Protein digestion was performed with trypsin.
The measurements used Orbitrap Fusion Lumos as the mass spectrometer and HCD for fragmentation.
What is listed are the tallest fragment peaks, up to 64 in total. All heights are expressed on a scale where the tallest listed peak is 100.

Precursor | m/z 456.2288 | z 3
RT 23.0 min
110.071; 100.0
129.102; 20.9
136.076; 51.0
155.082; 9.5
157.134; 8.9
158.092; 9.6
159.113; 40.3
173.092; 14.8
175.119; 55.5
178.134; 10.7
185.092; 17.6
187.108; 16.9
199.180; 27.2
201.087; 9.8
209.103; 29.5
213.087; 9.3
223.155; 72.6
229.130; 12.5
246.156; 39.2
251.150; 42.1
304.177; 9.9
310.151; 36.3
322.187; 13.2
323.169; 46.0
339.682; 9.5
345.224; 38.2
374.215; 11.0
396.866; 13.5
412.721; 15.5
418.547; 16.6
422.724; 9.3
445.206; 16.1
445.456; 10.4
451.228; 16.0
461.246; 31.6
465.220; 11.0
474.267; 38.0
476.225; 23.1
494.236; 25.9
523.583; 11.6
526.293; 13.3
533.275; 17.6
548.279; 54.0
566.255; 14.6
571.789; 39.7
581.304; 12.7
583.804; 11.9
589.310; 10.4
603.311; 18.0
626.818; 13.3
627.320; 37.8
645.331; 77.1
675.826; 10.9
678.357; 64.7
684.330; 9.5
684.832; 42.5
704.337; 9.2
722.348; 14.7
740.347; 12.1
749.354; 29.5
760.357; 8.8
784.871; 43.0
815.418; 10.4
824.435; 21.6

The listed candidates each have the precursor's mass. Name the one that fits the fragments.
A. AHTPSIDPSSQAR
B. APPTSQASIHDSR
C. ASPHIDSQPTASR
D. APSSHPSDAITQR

Option A, AHTPSIDPSSQAR. Per candidate, the matched b and y ions number 12 for A, 3 for B, 1 for C and 1 for D.

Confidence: 99%
Fragment assignments: y(1) at 175.119; y(2) at 246.156; y(3) at 374.215; y(4) at 461.246; y(5) at 548.279; y(6) at 645.331; y(6)++ at 323.169; y(7) at 760.357; b(2) at 209.103; b(3) at 310.151; b(5) at 494.236; b(7) at 722.348; y(1)-NH3 at 158.092; y(2)-NH3 at 229.130; y(6)-H2O at 627.320; b(5)-H2O at 476.225; b(6)-H2O at 589.310; b(7)-H2O at 704.337; imm. H at 110.071
Probable co-eluting peptide: HIAEDSDRKYEEVAR/4 at m/z 455.22, with b(2) at 251.150; b(3) at 322.187; y(3) at 345.224; b(4) at 451.228; y(4) at 474.267; b(5) at 566.255; y(5) at 603.311